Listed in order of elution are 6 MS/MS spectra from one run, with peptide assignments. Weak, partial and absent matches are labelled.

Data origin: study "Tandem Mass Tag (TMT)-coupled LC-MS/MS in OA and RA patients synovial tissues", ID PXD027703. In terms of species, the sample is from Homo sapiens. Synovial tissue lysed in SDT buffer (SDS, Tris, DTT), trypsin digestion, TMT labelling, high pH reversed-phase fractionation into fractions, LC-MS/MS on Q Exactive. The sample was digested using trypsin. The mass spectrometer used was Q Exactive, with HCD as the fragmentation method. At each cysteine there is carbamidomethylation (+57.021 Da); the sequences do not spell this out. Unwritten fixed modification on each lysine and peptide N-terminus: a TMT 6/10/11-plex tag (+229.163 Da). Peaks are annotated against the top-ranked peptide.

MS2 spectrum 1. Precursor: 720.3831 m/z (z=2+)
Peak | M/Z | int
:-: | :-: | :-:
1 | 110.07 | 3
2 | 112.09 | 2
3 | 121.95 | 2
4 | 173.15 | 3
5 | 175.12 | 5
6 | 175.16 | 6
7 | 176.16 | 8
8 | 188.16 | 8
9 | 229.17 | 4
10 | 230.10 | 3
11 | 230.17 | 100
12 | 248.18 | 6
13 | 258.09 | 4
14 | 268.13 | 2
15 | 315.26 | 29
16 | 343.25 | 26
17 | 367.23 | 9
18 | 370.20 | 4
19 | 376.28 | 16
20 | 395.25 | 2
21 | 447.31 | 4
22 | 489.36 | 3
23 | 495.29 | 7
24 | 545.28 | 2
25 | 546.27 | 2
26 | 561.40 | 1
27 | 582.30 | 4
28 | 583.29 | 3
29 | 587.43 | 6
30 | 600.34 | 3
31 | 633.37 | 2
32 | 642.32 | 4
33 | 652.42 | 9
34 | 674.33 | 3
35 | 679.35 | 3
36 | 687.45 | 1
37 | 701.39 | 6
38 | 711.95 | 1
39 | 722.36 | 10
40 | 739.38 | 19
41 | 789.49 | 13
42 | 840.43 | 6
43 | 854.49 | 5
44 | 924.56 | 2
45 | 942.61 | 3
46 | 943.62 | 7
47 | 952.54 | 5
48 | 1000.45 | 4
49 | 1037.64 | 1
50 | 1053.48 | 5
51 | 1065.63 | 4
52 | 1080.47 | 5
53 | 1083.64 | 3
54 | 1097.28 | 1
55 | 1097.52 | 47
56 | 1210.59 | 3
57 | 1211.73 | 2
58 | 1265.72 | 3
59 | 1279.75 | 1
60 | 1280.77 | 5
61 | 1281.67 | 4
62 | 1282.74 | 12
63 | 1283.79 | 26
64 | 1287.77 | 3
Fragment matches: {"y1": 175.12, "y6": 545.28, "y8": 739.38, "y8(2+)": 370.20, "y9": 840.43, "y10": 1000.45, "y11": 1097.52, "b1": 343.25, "b3": 600.34, "b4": 701.39, "y8-NH3": 722.36, "a1": 315.26, "Imm-R-NH3": 112.09, "cleaved tag": 230.17}
Best candidate: LPCTPPGAGQGR
Probability correct: 0.99
Other possibilities: none in contention
Share of listed intensity explained: 52%
Protein match: Matrix-remodeling-associated protein 5 (MXRA5, Q9NR99)

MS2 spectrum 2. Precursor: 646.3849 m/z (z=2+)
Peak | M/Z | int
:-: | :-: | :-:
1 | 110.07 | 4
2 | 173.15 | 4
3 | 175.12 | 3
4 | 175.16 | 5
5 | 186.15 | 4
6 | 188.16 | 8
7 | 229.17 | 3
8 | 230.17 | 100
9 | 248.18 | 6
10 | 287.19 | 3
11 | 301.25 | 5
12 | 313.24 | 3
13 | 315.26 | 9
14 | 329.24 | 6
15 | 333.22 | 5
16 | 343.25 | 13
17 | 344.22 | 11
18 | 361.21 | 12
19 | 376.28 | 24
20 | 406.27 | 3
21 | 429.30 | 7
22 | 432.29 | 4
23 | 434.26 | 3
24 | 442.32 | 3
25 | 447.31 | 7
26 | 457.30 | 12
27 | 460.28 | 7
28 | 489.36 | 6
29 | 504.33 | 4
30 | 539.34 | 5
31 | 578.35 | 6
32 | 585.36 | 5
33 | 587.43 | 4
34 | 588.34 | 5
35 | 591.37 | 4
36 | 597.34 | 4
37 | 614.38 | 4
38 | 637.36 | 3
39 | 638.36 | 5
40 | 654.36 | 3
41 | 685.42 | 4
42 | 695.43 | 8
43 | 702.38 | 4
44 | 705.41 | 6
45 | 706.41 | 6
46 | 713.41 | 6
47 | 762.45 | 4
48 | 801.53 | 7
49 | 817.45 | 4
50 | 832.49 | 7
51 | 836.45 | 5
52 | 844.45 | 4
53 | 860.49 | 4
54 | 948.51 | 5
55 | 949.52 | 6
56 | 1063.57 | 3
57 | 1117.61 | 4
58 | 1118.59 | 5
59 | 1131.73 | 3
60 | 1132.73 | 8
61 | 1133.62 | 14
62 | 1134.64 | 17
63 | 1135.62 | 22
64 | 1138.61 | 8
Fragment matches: {"y1": 376.28, "y2": 539.34, "y4": 695.43, "y5": 832.49, "b1": 361.21, "b2": 460.28, "b3": 597.34, "b4": 654.36, "a1": 333.22, "a2": 432.29, "Imm-H": 110.07, "cleaved tag": 230.17}
Best candidate: MVHGVYK
Probability correct: 0.90
Other possibilities: LNQQMAK at M+1, 0.05
More than one peptide fits the precursor and some of the fragments.
Share of listed intensity explained: 37%
Protein match: NADH dehydrogenase [ubiquinone] 1 beta subcomplex subunit 6 (NDUFB6, O95139)
Looks chimeric with: NLMNSGAK/2 at m/z 646.87, with y2 447.31, b2 457.30, y3 504.33, b3 588.34, y4 591.37, b4 702.38, y5 705.41, y6 836.45

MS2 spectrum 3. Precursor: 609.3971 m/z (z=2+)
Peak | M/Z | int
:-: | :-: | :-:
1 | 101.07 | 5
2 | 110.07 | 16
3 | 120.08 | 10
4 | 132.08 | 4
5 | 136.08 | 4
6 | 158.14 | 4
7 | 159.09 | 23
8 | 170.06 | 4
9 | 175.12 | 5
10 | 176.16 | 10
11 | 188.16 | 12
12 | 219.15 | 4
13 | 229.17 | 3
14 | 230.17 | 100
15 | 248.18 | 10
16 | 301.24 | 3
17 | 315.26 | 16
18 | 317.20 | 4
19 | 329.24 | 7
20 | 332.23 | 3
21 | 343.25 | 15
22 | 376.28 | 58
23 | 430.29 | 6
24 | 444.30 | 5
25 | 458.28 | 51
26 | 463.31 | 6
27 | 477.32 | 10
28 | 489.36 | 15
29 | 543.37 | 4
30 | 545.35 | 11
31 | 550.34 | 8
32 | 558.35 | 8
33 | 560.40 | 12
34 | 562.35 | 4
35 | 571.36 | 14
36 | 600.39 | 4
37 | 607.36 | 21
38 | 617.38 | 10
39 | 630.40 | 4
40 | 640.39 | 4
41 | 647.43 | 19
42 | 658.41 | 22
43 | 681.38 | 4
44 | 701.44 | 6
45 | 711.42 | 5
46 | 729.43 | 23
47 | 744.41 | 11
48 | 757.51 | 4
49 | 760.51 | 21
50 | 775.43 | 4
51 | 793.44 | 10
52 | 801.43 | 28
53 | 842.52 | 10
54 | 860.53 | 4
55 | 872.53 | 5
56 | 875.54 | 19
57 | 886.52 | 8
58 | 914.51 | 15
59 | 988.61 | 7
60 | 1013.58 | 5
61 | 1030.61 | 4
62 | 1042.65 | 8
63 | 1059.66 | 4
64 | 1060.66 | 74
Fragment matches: {"y1": 376.28, "y2": 489.36, "y3": 560.40, "y4": 647.43, "y5": 760.51, "y6": 875.54, "b1": 343.25, "b2": 458.28, "b3": 571.36, "b5": 729.43, "b6": 842.52, "y4-NH3": 630.40, "b4-H2O": 640.39, "b5-H2O": 711.42, "a1": 315.26, "a2": 430.29, "a3": 543.37, "a5": 701.44, "prec-H2O(2+)": 600.39, "cleaved tag": 230.17}
Best candidate: LDLSALK
Probability correct: 0.45
Other possibilities: IDLSAIK, 0.45
These differ only by I and L, which have the same mass.

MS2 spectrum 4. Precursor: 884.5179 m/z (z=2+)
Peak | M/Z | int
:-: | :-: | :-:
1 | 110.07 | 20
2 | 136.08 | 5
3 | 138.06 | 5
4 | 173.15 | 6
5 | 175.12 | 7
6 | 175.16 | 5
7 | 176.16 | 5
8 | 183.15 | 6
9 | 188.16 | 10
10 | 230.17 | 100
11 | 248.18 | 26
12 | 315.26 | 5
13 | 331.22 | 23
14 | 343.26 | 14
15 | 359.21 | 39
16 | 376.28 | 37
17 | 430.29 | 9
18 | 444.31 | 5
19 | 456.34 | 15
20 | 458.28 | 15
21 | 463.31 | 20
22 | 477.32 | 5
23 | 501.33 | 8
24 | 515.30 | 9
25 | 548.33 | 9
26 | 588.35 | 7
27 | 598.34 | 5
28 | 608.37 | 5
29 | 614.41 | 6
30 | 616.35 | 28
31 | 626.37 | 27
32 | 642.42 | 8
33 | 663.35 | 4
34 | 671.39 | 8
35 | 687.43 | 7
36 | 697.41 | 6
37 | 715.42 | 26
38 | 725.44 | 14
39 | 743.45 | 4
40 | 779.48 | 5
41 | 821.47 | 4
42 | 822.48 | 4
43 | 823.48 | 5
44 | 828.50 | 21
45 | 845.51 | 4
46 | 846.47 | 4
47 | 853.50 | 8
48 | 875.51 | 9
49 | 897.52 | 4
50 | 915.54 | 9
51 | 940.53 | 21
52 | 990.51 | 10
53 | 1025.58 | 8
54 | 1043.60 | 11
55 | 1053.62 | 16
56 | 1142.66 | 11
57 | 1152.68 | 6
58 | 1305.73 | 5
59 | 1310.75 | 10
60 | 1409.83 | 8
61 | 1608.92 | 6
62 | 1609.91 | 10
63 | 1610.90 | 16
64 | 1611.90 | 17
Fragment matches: {"y1": 376.28, "y2": 463.31, "y3": 626.37, "y4": 725.44, "y5": 853.50, "y6": 940.53, "y7": 1053.62, "y8": 1152.68, "y10": 1310.75, "y11": 1409.83, "b1": 359.21, "b2": 458.28, "b3": 515.30, "b4": 616.35, "b5": 715.42, "b6": 828.50, "b7": 915.54, "b8": 1043.60, "b9": 1142.66, "b10": 1305.73, "y3-H2O": 608.37, "b4-H2O": 598.34, "b5-H2O": 697.41, "b7-H2O": 897.52, "b8-H2O": 1025.58, "a1": 331.22, "a2": 430.29, "a4": 588.35, "a5": 687.43, "prec-H2O(2+)": 875.51, "Imm-Y": 136.08, "cleaved tag": 230.17}
Best candidate: EVGTVLSQVYSK
Probability correct: 0.99
Other possibilities: none in contention
Share of listed intensity explained: 67%
Protein match: Apolipoprotein B-100 (APOB, P04114)

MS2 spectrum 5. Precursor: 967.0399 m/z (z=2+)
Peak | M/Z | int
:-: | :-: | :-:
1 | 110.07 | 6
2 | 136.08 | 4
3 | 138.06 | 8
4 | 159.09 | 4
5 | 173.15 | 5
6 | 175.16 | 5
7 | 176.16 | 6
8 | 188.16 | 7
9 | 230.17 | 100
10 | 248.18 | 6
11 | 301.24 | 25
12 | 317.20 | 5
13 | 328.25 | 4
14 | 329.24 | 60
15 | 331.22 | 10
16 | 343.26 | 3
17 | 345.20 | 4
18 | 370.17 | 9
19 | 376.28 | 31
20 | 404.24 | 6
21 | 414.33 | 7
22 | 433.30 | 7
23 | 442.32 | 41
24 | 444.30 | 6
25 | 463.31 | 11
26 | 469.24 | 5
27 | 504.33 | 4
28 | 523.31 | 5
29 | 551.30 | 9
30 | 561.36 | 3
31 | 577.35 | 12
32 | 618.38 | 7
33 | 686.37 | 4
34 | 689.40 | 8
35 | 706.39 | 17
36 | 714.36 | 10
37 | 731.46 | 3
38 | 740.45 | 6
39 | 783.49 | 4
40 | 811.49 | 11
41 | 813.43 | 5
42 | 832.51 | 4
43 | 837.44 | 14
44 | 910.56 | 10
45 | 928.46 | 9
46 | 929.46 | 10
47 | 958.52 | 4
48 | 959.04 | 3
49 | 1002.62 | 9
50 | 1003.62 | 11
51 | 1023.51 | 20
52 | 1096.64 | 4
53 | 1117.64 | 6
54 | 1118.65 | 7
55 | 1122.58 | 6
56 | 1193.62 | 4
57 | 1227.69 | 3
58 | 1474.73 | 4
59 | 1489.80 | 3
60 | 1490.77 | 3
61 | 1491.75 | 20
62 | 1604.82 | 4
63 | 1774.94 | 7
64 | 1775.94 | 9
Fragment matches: {"y1": 376.28, "y2": 463.31, "y3": 577.35, "y4": 706.39, "y5": 837.44, "y6": 1023.51, "y7": 1122.58, "y8": 1193.62, "y11": 1491.75, "y12": 1604.82, "b1": 329.24, "b2": 442.32, "b5": 740.45, "b6": 811.49, "b7": 910.56, "b8": 1096.64, "y11-NH3": 1474.73, "a1": 301.24, "a2": 414.33, "a6": 783.49, "prec-NH3(2+)": 958.52, "internal PSNA": 370.17, "internal PSNAV": 469.24, "Imm-W": 159.09, "cleaved tag": 230.17}
Best candidate: VLPSNAVWMENSK
Probability correct: 0.99
Other possibilities: none in contention
Share of listed intensity explained: 65%
Protein match: Acyl-coenzyme A thioesterase 9, mitochondrial (ACOT9, Q9Y305)

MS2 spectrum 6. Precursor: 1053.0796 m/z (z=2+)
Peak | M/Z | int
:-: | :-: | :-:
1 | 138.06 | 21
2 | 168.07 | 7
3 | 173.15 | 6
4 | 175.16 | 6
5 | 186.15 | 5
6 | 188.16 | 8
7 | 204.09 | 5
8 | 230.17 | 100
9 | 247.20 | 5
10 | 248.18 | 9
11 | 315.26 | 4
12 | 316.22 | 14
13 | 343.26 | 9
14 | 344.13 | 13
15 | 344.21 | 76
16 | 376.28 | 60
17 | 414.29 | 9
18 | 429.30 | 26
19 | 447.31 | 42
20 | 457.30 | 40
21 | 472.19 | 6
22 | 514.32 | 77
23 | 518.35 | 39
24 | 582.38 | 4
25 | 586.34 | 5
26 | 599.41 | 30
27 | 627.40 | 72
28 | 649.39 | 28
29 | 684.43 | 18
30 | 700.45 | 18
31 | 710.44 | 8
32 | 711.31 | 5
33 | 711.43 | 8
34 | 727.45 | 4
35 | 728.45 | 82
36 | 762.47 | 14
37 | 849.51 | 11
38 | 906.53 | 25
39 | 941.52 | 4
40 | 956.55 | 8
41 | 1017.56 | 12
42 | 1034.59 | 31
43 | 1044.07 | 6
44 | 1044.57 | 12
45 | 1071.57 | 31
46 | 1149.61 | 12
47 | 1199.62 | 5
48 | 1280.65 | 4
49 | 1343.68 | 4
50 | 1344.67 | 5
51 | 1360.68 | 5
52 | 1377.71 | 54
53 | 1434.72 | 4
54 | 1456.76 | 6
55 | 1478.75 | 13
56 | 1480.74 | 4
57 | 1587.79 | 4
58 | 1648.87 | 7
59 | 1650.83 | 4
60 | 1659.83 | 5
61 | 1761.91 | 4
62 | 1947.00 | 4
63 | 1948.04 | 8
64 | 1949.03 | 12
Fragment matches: {"y1": 376.28, "y2": 447.31, "y3": 518.35, "y4": 649.39, "y5": 762.47, "y6": 849.51, "y7": 906.53, "y8": 1034.59, "y9": 1149.61, "y10": 1280.65, "y11": 1377.71, "y12": 1478.75, "y14": 1648.87, "b1": 344.21, "b2": 457.30, "b3": 514.32, "b4": 627.40, "b5": 728.45, "b7": 956.55, "b8": 1071.57, "b9": 1199.62, "b11": 1343.68, "b12": 1456.76, "y8-NH3": 1017.56, "y11-NH3": 1360.68, "b5-H2O": 710.44, "b5-NH3": 711.43, "a1": 316.22, "a2": 429.30, "a4": 599.41, "a5": 700.45, "prec-H2O(2+)": 1044.07, "prec-NH3(2+)": 1044.57, "internal PMD": 344.13, "internal PMDQ": 472.19, "cleaved tag": 230.17, "b11 13C": 1344.67}
Best candidate: NLGLTPMDQGSLMAAK
Probability correct: 0.99
Other possibilities: none in contention
Share of listed intensity explained: 85%
Protein match: Metalloreductase STEAP4 (STEAP4, Q687X5)